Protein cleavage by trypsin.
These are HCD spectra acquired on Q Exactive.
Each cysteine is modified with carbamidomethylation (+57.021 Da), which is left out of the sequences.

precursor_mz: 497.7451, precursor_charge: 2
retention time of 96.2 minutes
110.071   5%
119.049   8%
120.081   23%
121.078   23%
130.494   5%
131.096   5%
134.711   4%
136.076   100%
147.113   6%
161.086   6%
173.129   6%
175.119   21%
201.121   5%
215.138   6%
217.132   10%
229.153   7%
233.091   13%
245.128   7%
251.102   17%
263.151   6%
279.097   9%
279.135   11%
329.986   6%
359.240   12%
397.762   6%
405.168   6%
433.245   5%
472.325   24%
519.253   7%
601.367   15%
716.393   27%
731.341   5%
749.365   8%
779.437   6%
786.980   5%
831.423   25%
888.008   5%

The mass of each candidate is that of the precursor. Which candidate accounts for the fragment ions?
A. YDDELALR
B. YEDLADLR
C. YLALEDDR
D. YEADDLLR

A
Matched fragment ions of the b and y series: 7 for A, 2 for B, 3 for C and 2 for D.

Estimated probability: 99%
Ions assigned:
175.119,y1
359.240,y3
472.325,y4
601.367,y5
716.393,y6
831.423,y7
279.097,b2
251.102,a2
136.076,immonium Y